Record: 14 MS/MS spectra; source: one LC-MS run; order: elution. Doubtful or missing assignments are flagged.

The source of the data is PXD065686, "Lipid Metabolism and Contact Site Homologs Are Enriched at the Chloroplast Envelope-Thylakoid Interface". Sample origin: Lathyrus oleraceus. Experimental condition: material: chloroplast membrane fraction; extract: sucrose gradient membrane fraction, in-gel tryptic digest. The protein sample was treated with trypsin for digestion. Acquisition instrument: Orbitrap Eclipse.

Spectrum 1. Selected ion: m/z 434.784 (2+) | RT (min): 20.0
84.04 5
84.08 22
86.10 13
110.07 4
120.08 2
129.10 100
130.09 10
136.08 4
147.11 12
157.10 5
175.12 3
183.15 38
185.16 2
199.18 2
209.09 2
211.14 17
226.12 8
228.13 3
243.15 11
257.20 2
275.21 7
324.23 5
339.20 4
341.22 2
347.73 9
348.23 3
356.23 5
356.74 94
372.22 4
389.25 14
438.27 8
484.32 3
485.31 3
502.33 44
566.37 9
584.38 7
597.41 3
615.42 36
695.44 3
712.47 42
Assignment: GVPLLNKK - 0.98
Elemental formula: C40H73N11O10; Cleavages seen: 6 of 7
Fragment annotation:
84.04 5 ?
84.08 22 K-NH3 immonium
86.10 13 L/I immonium
110.07 4 ?
120.08 2 ?
129.10 100 a2
130.09 10 y1-NH3
136.08 4 ?
147.11 12 y1
157.10 5 b2
175.12 3 ?
183.15 38 internal PL-CO
185.16 2 ?
199.18 2 ?
209.09 2 ?
211.14 17 internal PL
226.12 8 ?
228.13 3 internal LN
243.15 11 internal NK
257.20 2 y2-H2O
275.21 7 y2
324.23 5 internal PLL
339.20 4 ?
341.22 2 internal LLN
347.73 9 ?
348.23 3 y6-NH3^2+
356.23 5 internal LNK
356.74 94 y6^2+
372.22 4 y3-NH3
389.25 14 y3
438.27 8 internal PLLN
484.32 3 y4-H2O
485.31 3 y4-NH3
502.33 44 y4
566.37 9 internal PLLNK
584.38 7 ?
597.41 3 ?
615.42 36 y5
695.44 3 y6-NH3
712.47 42 y6

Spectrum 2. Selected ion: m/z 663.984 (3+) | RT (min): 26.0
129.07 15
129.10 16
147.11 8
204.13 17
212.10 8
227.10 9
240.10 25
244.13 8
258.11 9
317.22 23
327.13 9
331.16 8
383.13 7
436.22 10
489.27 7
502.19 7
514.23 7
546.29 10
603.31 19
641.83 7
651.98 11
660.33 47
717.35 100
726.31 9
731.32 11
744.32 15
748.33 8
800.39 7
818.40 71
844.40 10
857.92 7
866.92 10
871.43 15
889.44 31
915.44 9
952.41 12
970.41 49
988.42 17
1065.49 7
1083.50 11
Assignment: unidentified

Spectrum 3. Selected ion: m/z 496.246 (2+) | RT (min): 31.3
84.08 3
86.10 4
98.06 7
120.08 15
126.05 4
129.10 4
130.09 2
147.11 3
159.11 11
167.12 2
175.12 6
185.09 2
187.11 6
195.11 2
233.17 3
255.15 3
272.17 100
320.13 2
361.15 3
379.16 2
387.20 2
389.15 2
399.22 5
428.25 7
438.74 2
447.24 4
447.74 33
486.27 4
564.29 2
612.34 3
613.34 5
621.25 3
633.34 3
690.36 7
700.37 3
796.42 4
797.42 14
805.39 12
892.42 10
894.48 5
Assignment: unknown

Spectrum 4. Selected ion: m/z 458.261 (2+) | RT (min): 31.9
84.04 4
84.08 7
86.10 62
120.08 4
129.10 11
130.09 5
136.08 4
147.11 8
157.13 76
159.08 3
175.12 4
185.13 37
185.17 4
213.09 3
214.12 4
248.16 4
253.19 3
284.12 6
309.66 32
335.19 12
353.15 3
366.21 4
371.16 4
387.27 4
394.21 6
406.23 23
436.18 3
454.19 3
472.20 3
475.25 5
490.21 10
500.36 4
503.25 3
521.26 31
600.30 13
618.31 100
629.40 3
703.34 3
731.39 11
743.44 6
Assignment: ALIEGDAVK - 0.25; ALLDENIK - 0.20
Different peptides fit this precursor.
Fragment annotation, assuming the first:
84.04 4 E-H2O immonium
84.08 7 K-NH3 immonium
86.10 62 L/I immonium
120.08 4 ?
129.10 11 y1-H2O
130.09 5 y1-NH3
136.08 4 ?
147.11 8 y1
157.13 76 a2
159.08 3 ?
175.12 4 ?
185.13 37 b2
185.17 4 ?
213.09 3 ?
214.12 4 ?
248.16 4 ?
253.19 3 ?
284.12 6 ?
309.66 32 y6^2+
335.19 12 ?
353.15 3 ?
366.21 4 ?
371.16 4 ?
387.27 4 ?
394.21 6 ?
406.23 23 ?
436.18 3 ?
454.19 3 ?
472.20 3 ?
475.25 5 ?
490.21 10 ?
500.36 4 ?
503.25 3 ?
521.26 31 ?
600.30 13 y6-H2O
618.31 100 y6
629.40 3 ?
703.34 3 ?
731.39 11 y7
743.44 6 ?
Likely interfering peptide: ATNELVIR/2 at m/z 458.27, with y1 (175.12) | y3 (387.27) | y4 (500.36) | y5 (629.40) | y6 (743.44)

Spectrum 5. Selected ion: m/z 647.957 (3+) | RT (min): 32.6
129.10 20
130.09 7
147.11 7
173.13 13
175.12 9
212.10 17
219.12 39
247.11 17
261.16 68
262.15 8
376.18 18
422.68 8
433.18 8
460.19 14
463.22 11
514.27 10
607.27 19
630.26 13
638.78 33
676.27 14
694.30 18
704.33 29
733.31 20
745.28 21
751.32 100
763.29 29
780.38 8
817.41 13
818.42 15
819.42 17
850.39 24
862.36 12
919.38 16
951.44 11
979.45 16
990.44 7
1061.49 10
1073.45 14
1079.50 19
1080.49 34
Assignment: unassigned

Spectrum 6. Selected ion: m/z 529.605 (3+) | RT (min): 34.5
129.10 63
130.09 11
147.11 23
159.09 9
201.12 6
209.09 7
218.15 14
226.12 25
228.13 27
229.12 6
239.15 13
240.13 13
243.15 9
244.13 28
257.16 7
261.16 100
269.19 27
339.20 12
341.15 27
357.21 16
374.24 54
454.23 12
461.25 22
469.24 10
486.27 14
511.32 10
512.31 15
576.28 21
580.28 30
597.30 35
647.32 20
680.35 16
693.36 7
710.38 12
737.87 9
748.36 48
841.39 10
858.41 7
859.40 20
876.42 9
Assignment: unidentified
Some peaks fit a peptide that may have been co-isolated: KQPDQLQTADGWAK/3 at m/z 529.27, with y1 (147.11) | y2 (218.15) | b2 (257.16) | y4 (461.25) | b4 (469.24) | y5 (576.28) | b5 (597.30) | y6 (647.32) | b6 (710.38) | y7 (748.36) | y8 (876.42)

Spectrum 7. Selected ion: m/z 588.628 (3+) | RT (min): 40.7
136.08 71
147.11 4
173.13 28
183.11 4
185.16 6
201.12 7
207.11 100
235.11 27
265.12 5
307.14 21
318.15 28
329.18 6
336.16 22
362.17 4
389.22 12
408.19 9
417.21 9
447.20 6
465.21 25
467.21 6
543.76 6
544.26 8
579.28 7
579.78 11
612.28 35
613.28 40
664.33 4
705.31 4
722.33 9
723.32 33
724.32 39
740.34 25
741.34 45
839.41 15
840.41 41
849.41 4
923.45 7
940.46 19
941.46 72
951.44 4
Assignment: unidentified
Some peaks fit a peptide that may have been co-isolated: AYTVQFGTC[Carbamidomethyl]K/2 at m/z 587.78, with y1 (147.11) | b2 (235.11) | y2 (307.14) | b3 (336.16) | y3 (408.19) | y4 (465.21) | y5 (612.28) | y6 (740.34) | y7 (839.41) | y8 (940.46)

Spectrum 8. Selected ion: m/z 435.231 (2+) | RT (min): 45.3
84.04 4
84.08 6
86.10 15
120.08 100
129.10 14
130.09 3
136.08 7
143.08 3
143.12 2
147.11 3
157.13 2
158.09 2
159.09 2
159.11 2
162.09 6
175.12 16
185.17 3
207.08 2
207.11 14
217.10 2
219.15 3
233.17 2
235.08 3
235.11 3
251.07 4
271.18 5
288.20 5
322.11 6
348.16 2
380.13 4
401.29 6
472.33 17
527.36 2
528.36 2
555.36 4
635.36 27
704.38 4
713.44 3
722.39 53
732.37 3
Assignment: FSSIM[Oxidation]IR - 0.70
Fragment annotation:
84.04 4 ?
84.08 6 ?
86.10 15 L/I immonium
120.08 100 F immonium
129.10 14 ?
130.09 3 ?
136.08 7 ?
143.08 3 ?
143.12 2 ?
147.11 3 ?
157.13 2 ?
158.09 2 y1-NH3
159.09 2 ?
159.11 2 ?
162.09 6 ?
175.12 16 y1
185.17 3 ?
207.08 2 ?
207.11 14 a2
217.10 2 b2-H2O
219.15 3 ?
233.17 2 ?
235.08 3 ?
235.11 3 b2
251.07 4 ?
271.18 5 y2-NH3
288.20 5 y2
322.11 6 ?
348.16 2 internal SIM[Oxidation]
380.13 4 ?
401.29 6 ?
472.33 17 ?
527.36 2 ?
528.36 2 ?
555.36 4 ?
635.36 27 y5
704.38 4 y6-H2O
713.44 3 ?
722.39 53 y6
732.37 3 ?

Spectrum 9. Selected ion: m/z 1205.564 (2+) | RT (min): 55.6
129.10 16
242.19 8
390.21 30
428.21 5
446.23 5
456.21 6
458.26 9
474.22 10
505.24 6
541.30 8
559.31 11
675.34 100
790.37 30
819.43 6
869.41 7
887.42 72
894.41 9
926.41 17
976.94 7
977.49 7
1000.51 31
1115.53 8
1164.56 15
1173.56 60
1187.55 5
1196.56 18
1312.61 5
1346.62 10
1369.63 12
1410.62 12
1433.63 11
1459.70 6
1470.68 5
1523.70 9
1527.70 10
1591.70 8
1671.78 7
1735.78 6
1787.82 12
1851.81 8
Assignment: IKTDTPYGTGGGM[Oxidation]DLPNGLDASGR as its M+1 isotope - 0.90
Elemental formula: C100H161N29O38S; Cleavages seen: 10 of 23
Fragment annotation:
129.10 16 ?
242.19 8 b2
390.21 30 y4
428.21 5 ?
446.23 5 internal KTDT
456.21 6 ?
458.26 9 b4
474.22 10 ?
505.24 6 y5
541.30 8 b5-H2O
559.31 11 b5
675.34 100 y7
790.37 30 ?
819.43 6 b7
869.41 7 y9-NH3
887.42 72 ?
894.41 9 ?
926.41 17 ?
976.94 7 ?
977.49 7 b9
1000.51 31 ?
1115.53 8 ?
1164.56 15 ?
1173.56 60 ?
1187.55 5 ?
1196.56 18 precursor-NH3^2+
1312.61 5 ?
1346.62 10 b14-CH4SO
1369.63 12 ?
1410.62 12 b14
1433.63 11 ?
1459.70 6 b15-CH4SO
1470.68 5 ?
1523.70 9 b15
1527.70 10 ?
1591.70 8 ?
1671.78 7 ?
1735.78 6 y18-H2O
1787.82 12 ?
1851.81 8 ?

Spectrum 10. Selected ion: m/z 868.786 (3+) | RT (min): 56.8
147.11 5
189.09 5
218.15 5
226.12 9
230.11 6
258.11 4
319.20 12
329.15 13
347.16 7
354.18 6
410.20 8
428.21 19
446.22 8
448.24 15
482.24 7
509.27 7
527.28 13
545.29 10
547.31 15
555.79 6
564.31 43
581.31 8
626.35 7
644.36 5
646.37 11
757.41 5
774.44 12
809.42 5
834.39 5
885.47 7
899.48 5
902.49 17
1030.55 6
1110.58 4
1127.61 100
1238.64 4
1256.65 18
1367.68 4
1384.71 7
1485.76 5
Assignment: STGTVVVTTATTTQQPQQQVVETAK as its M+1 isotope - 0.90
Elemental formula: C109H187N31O42; Cleavages seen: 15 of 24
Fragment annotation:
147.11 5 y1
189.09 5 b2
218.15 5 y2
226.12 9 internal QP
230.11 6 internal TQ
258.11 4 ?
319.20 12 y3
329.15 13 b4-H2O
347.16 7 b4
354.18 6 internal QQP
410.20 8 ?
428.21 19 b5-H2O
446.22 8 b5
448.24 15 y4
482.24 7 ?
509.27 7 ?
527.28 13 b6-H2O
545.29 10 b6
547.31 15 y5
555.79 6 y10-NH3^2+
564.31 43 y10^2+
581.31 8 internal PQQQV
626.35 7 b7-H2O
644.36 5 b7
646.37 11 y6
757.41 5 y7-NH3
774.44 12 y7
809.42 5 ?
834.39 5 ?
885.47 7 y8-NH3
899.48 5 b10-H2O
902.49 17 y8
1030.55 6 y9
1110.58 4 y10-NH3
1127.61 100 y10
1238.64 4 y11-NH3
1256.65 18 ?
1367.68 4 ?
1384.71 7 ?
1485.76 5 ?

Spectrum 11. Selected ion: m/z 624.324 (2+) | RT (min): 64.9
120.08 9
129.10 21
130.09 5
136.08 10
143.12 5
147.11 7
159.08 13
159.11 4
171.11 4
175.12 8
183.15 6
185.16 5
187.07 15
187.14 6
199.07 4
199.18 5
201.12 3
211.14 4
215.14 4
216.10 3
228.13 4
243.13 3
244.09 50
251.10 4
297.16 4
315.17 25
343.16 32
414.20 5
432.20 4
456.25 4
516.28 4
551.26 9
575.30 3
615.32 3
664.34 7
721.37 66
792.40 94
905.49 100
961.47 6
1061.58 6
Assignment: no peptide assigned

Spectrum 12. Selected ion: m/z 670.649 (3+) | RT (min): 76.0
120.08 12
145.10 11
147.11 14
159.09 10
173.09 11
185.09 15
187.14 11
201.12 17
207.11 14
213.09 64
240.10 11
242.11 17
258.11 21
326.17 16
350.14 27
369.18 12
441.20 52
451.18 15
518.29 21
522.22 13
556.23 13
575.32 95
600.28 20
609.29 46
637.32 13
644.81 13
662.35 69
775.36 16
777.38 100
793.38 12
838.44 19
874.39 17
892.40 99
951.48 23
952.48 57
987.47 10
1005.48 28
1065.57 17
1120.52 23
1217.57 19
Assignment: not identified

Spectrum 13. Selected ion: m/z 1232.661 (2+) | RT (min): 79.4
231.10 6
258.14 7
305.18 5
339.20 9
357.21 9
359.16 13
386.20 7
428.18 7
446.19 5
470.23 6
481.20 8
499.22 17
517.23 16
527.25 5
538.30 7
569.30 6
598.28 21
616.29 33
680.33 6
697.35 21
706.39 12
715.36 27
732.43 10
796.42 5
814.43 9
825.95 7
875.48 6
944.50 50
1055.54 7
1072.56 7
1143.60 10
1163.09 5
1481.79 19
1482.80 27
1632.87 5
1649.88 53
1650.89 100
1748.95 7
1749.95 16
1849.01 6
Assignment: unidentified
Some peaks fit a peptide that may have been co-isolated: TEQSAVVVPAPLQAQPDSQVLSAK/2 at m/z 1232.16, with b2 (231.10) | y3 (305.18) | b3 (359.16) | b4 (446.19) | b5 (517.23) | b6 (616.29) | b7 (715.36) | y7 (732.43) | b8 (814.43) | y9 (944.50) | y10 (1072.56) | y11 (1143.60) | y14 (1481.79) | y16 (1649.88) | y17 (1748.95)

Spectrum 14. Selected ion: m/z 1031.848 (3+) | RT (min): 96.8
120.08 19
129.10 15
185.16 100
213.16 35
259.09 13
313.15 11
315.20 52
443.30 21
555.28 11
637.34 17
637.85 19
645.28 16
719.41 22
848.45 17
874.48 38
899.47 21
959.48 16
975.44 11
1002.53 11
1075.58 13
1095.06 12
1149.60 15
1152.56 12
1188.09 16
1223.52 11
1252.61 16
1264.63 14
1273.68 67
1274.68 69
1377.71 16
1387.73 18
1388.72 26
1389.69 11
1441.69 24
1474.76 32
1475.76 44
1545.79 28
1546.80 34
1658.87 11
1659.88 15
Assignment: no confident match